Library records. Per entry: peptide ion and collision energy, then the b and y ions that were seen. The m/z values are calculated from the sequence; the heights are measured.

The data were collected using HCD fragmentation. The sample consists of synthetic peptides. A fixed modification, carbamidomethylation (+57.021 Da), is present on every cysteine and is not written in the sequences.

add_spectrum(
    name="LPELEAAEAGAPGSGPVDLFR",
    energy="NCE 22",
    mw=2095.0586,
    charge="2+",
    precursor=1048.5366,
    ms2=[
    (175.119, 4, "y1"),
    (322.187, 2, "y2"),
    (340.187, 4, "b3"),
    (435.271, 5, "y3"),
    (453.271, 4, "b4"),
    (550.298, 4, "y4"),
    (582.313, 8, "b5"),
    (653.350, 10, "b6"),
    (724.388, 11, "b7"),
    (746.420, 2, "y6"),
    (803.441, 6, "y7"),
    (853.430, 19, "b8"),
    (890.473, 4, "y8"),
    (924.467, 22, "b9"),
    (947.495, 3, "y9"),
    (981.489, 10, "b10"),
    (991.995, 4, "y20²⁺"),
    (1044.547, 100, "y10"),
    (1052.526, 65, "b11"),
    (1115.584, 13, "y11"),
    (1172.606, 31, "y12"),
    (1243.643, 24, "y13"),
    (1293.632, 4, "b14"),
    (1372.686, 12, "y14"),
    (1443.723, 9, "y15"),
    (1514.760, 8, "y16"),
    (1643.802, 3, "y17")
]
)

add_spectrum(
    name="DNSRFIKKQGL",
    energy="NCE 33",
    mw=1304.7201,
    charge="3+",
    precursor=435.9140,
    ms2=[
    (132.102, 35, "y1"),
    (189.123, 22, "y2"),
    (230.077, 18, "b2"),
    (237.109, 5, "b4²⁺"),
    (287.190, 8, "y5²⁺"),
    (310.643, 2, "b5²⁺"),
    (317.109, 1, "b3"),
    (317.182, 15, "y3"),
    (343.732, 4, "y6²⁺"),
    (417.266, 4, "y7²⁺"),
    (445.277, 46, "y4"),
    (473.210, 26, "b4"),
    (495.280, 8, "b8²⁺"),
    (538.832, 100, "y9²⁺"),
    (559.309, 20, "b9²⁺"),
    (573.372, 49, "y5"),
    (587.820, 22, "b10²⁺"),
    (595.854, 30, "y10²⁺"),
    (620.279, 28, "b5"),
    (686.456, 3, "y6"),
    (733.363, 10, "b6"),
    (833.524, 1, "y7"),
    (861.458, 7, "b7"),
    (989.553, 2, "b8")
]
)

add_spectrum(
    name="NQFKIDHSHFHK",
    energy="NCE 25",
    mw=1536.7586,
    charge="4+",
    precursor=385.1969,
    ms2=[
    (147.113, 38, "y1"),
    (216.124, 8, "y3²⁺"),
    (243.109, 12, "b2"),
    (264.802, 6, "y6³⁺"),
    (284.172, 10, "y2"),
    (303.144, 10, "y7³⁺"),
    (328.169, 6, "y5²⁺"),
    (340.839, 26, "y8³⁺"),
    (383.537, 9, "y9³⁺"),
    (390.177, 5, "b3"),
    (396.699, 31, "y6²⁺"),
    (431.240, 8, "y3"),
    (432.560, 54, "y10³⁺"),
    (442.225, 5, "b7²⁺"),
    (454.212, 69, "y7²⁺"),
    (475.246, 15, "y11³⁺"),
    (510.754, 100, "y8²⁺"),
    (554.270, 4, "b9²⁺"),
    (568.299, 8, "y4"),
    (574.802, 15, "y9²⁺"),
    (648.336, 12, "y10²⁺"),
    (655.331, 10, "y5"),
    (907.417, 5, "y7")
]
)

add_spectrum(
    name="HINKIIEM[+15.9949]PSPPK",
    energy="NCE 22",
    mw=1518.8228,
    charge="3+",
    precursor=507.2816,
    ms2=[
    (147.113, 13, "y1"),
    (171.113, 6, "y3²⁺"),
    (244.166, 14, "y2"),
    (251.150, 22, "b2"),
    (303.690, 14, "b5²⁺"),
    (341.218, 25, "y3"),
    (360.232, 19, "b6²⁺"),
    (401.194, 4, "y7²⁺"),
    (424.753, 13, "b7²⁺"),
    (457.736, 6, "y8²⁺"),
    (493.288, 12, "b4"),
    (498.271, 100, "b8²⁺"),
    (514.278, 6, "y9²⁺"),
    (525.303, 38, "y5"),
    (578.326, 4, "y10²⁺"),
    (590.313, 58, "b10²⁺"),
    (606.372, 5, "b5"),
    (635.347, 57, "y11²⁺"),
    (638.840, 7, "b11²⁺"),
    (672.339, 16, "y6"),
    (691.889, 38, "y12²⁺"),
    (801.381, 19, "y7"),
    (914.465, 13, "y8"),
    (1027.549, 5, "y9")
]
)

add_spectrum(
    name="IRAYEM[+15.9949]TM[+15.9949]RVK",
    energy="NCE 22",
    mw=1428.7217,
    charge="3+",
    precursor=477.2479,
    ms2=[
    (147.113, 34, "y1"),
    (246.181, 8, "y2"),
    (270.192, 10, "b2"),
    (317.171, 12, "b5²⁺"),
    (325.686, 9, "y5²⁺"),
    (390.689, 34, "b6²⁺"),
    (399.204, 56, "y6²⁺"),
    (402.282, 9, "y3"),
    (441.213, 8, "b7²⁺"),
    (463.725, 8, "y7²⁺"),
    (504.293, 19, "b4"),
    (549.318, 20, "y4"),
    (580.776, 12, "y9²⁺"),
    (592.781, 29, "b9²⁺"),
    (633.336, 74, "b5"),
    (642.315, 100, "b10²⁺"),
    (650.365, 33, "y5"),
    (658.826, 6, "y10²⁺"),
    (780.371, 10, "b6")
]
)

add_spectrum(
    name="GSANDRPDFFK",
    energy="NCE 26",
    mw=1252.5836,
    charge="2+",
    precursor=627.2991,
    ms2=[
    (147.113, 59, "y1"),
    (294.181, 45, "y2"),
    (441.250, 73, "y3"),
    (445.168, 20, "b5"),
    (555.272, 18, "y9²⁺"),
    (598.788, 22, "y10²⁺"),
    (601.269, 19, "b6"),
    (653.329, 21, "y5"),
    (809.430, 38, "y6"),
    (813.349, 100, "b8"),
    (960.417, 59, "b9"),
    (1107.485, 81, "b10")
]
)

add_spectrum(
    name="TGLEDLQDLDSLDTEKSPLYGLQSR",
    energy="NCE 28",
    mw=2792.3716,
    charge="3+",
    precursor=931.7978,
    ms2=[
    (159.076, 22, "b2"),
    (175.119, 3, "y1"),
    (262.151, 5, "y2"),
    (272.160, 50, "b3"),
    (390.210, 4, "y3"),
    (401.203, 35, "b4"),
    (467.261, 8, "y8²⁺"),
    (503.294, 3, "y4"),
    (510.777, 4, "y9²⁺"),
    (516.230, 46, "b5"),
    (560.315, 21, "y5"),
    (574.825, 9, "y10²⁺"),
    (629.314, 22, "b6"),
    (639.346, 2, "y11²⁺"),
    (689.870, 13, "y12²⁺"),
    (723.378, 17, "y6"),
    (747.383, 14, "y13²⁺"),
    (757.373, 13, "b7"),
    (803.925, 7, "y14²⁺"),
    (836.462, 4, "y7"),
    (847.441, 33, "y15²⁺"),
    (872.400, 10, "b8"),
    (904.955, 40, "y16²⁺"),
    (930.939, 4, "b17²⁺"),
    (933.515, 61, "y8"),
    (961.497, 43, "y17²⁺"),
    (985.484, 4, "b9"),
    (1019.010, 100, "y18²⁺"),
    (1020.547, 47, "y9"),
    (1083.040, 88, "y19²⁺"),
    (1100.511, 4, "b10"),
    (1117.539, 2, "b20²⁺"),
    (1139.582, 52, "y20²⁺"),
    (1148.642, 12, "y10"),
    (1187.543, 2, "b11"),
    (1197.095, 81, "y21²⁺"),
    (1261.616, 59, "y22²⁺"),
    (1266.621, 2, "b23²⁺"),
    (1277.685, 5, "y11"),
    (1300.627, 2, "b12"),
    (1318.158, 5, "y23²⁺"),
    (1346.669, 2, "y24²⁺"),
    (1378.733, 8, "y12"),
    (1493.759, 6, "y13"),
    (1645.744, 1, "b15"),
    (1693.875, 2, "y15")
]
)

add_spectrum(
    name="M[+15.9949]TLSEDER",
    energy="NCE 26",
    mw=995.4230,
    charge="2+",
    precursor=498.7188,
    ms2=[
    (175.119, 5, "y1"),
    (249.090, 53, "b2"),
    (304.162, 40, "y2"),
    (362.174, 15, "b3"),
    (374.677, 2, "y6²⁺"),
    (419.188, 12, "y3"),
    (449.206, 3, "b4"),
    (548.231, 17, "y4"),
    (635.263, 100, "y5"),
    (693.276, 3, "b6"),
    (748.347, 73, "y6"),
    (849.395, 18, "y7")
]
)

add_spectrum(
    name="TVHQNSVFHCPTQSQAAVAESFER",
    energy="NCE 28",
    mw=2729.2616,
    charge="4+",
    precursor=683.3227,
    ms2=[
    (175.119, 7, "y1"),
    (201.123, 2, "b2"),
    (226.119, 1, "y3²⁺"),
    (304.162, 4, "y2"),
    (334.156, 2, "y5²⁺"),
    (334.162, 2, "b6²⁺"),
    (338.182, 5, "b3"),
    (369.674, 3, "y6²⁺"),
    (383.696, 2, "b7²⁺"),
    (419.209, 6, "y7²⁺"),
    (451.230, 10, "y3"),
    (454.727, 2, "y8²⁺"),
    (466.241, 2, "b4"),
    (470.219, 3, "b12³⁺"),
    (512.905, 4, "b13³⁺"),
    (525.759, 1, "b9²⁺"),
    (538.262, 34, "y4"),
    (541.916, 17, "b14³⁺"),
    (580.284, 1, "b5"),
    (584.602, 8, "b15³⁺"),
    (605.775, 6, "b10²⁺"),
    (608.281, 41, "b16³⁺"),
    (631.960, 6, "b17³⁺"),
    (654.301, 2, "b11²⁺"),
    (664.983, 2, "b18³⁺"),
    (667.305, 55, "y5"),
    (667.316, 55, "b6"),
    (704.825, 16, "b12²⁺"),
    (738.342, 100, "y6"),
    (766.384, 2, "b7"),
    (768.854, 33, "b13²⁺"),
    (812.370, 17, "b14²⁺"),
    (837.410, 48, "y7"),
    (876.400, 24, "b15²⁺"),
    (908.447, 25, "y8"),
    (911.918, 39, "b16²⁺"),
    (947.437, 39, "b17²⁺"),
    (979.484, 16, "y9"),
    (996.971, 4, "b18²⁺"),
    (1032.484, 1, "y18²⁺"),
    (1032.489, 1, "b19²⁺"),
    (1050.512, 2, "b9"),
    (1210.542, 3, "b10")
]
)

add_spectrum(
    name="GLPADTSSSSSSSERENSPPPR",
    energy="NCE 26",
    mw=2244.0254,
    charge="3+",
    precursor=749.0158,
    ms2=[
    (171.113, 5, "b2"),
    (268.166, 5, "b3"),
    (339.203, 3, "b4"),
    (454.230, 3, "b5"),
    (466.277, 3, "y4"),
    (476.752, 2, "y8²⁺"),
    (555.277, 2, "b6"),
    (671.821, 5, "y12²⁺"),
    (715.337, 10, "y13²⁺"),
    (758.853, 15, "y14²⁺"),
    (802.369, 25, "y15²⁺"),
    (845.885, 45, "y16²⁺"),
    (896.409, 43, "y17²⁺"),
    (953.922, 92, "y18²⁺"),
    (989.441, 50, "y19²⁺"),
    (990.437, 15, "b11"),
    (1037.967, 100, "y20²⁺")
]
)

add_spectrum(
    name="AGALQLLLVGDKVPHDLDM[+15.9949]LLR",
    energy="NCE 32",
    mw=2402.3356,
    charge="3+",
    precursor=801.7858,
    ms2=[
    (129.066, 7, "b2"),
    (175.119, 11, "y1"),
    (200.103, 52, "b3"),
    (288.203, 3, "y2"),
    (313.187, 38, "b4"),
    (401.287, 1, "y3"),
    (441.246, 21, "b5"),
    (514.763, 11, "y8²⁺"),
    (548.323, 13, "y4"),
    (554.330, 21, "b6"),
    (563.290, 38, "y9²⁺"),
    (612.824, 4, "y10²⁺"),
    (663.349, 3, "y5"),
    (667.414, 19, "b7"),
    (676.871, 11, "y11²⁺"),
    (734.385, 7, "y12²⁺"),
    (762.896, 28, "y13²⁺"),
    (776.433, 12, "y6"),
    (812.430, 32, "y14²⁺"),
    (868.972, 42, "y15²⁺"),
    (879.566, 6, "b9"),
    (891.460, 12, "y7"),
    (925.514, 44, "y16²⁺"),
    (928.517, 1, "b18²⁺"),
    (982.056, 33, "y17²⁺"),
    (1028.519, 6, "y8"),
    (1046.085, 16, "y18²⁺"),
    (1051.615, 1, "b11"),
    (1102.627, 2, "y19²⁺"),
    (1125.572, 100, "y9"),
    (1224.641, 10, "y10"),
    (1278.778, 7, "b13"),
    (1352.735, 3, "y11"),
    (1524.784, 8, "y13"),
    (1623.852, 3, "y14")
]
)

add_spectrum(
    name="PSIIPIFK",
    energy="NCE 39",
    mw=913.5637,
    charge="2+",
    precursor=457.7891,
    ms2=[
    (147.113, 33, "y1"),
    (185.092, 39, "b2"),
    (294.181, 93, "y2"),
    (298.176, 32, "b3"),
    (407.265, 8, "y3"),
    (411.260, 26, "b4"),
    (504.318, 100, "y4"),
    (508.313, 10, "b5"),
    (617.402, 11, "y5"),
    (817.518, 13, "y7")
]
)

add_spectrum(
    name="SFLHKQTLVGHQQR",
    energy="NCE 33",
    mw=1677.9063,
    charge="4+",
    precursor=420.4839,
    ms2=[
    (175.119, 38, "y1"),
    (235.108, 17, "b2"),
    (284.651, 32, "y4²⁺"),
    (303.178, 23, "y2"),
    (313.162, 35, "y5²⁺"),
    (362.696, 29, "y6²⁺"),
    (419.238, 7, "y7²⁺"),
    (431.236, 58, "y3"),
    (444.581, 49, "y11³⁺"),
    (469.762, 6, "y8²⁺"),
    (482.276, 21, "y12³⁺"),
    (531.299, 11, "y13³⁺"),
    (533.791, 5, "y9²⁺"),
    (568.295, 23, "y4"),
    (597.839, 42, "y10²⁺"),
    (625.316, 100, "y5"),
    (666.368, 10, "y11²⁺"),
    (724.385, 53, "y6"),
    (837.469, 12, "y7"),
    (842.452, 6, "b7"),
    (938.517, 14, "y8"),
    (1066.575, 8, "y9")
]
)